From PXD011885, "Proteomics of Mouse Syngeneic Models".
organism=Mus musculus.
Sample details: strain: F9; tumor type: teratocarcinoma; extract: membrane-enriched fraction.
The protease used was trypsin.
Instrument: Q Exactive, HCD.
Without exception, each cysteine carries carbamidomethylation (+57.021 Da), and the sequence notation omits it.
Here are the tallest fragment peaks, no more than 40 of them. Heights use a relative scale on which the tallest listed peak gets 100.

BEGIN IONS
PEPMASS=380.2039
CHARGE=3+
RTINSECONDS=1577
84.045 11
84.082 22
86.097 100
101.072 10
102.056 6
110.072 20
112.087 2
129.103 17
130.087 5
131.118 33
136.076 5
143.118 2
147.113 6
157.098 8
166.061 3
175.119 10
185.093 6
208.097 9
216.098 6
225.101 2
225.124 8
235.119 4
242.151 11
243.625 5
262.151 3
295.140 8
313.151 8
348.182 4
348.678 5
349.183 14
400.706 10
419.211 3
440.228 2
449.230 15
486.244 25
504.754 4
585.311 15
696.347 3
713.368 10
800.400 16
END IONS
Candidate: LQPSQVHSSR
Estimated confidence: 99%
PTMs: none; Precursor error: +0.7 ppm; Matched intensity: 74%; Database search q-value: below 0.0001; From protein: Protein sprouty homolog 2 (Spry2, Q9QXV8); Protein's organism: Mus musculus; Measured neutral mass: 1137.590 Da
Peak assignments: imm L/I at 86.10, y4 at 486.24, imm H at 110.07, y7 at 800.40, y5 at 585.31, y8(2+) at 449.23, y3 at 349.18, b2 at 242.15, imm Q-NH3 at 84.05, y7(2+) at 400.71, y1 at 175.12, imm Q at 101.07, y6 at 713.37, int. QPS-H2O at 295.14, int. QPS at 313.15, int. PS-CO at 157.10, b2-NH3 at 225.12, int. SQ at 216.10, int. PS at 185.09, y4(2+) at 243.63, y6-NH3(2+) at 348.68, y9-NH3(2+) at 504.75, y6-H2O(2+) at 348.18, y6-NH3 at 696.35, y2 at 262.15, imm R-NH3 at 112.09, y8-H2O(2+) at 440.23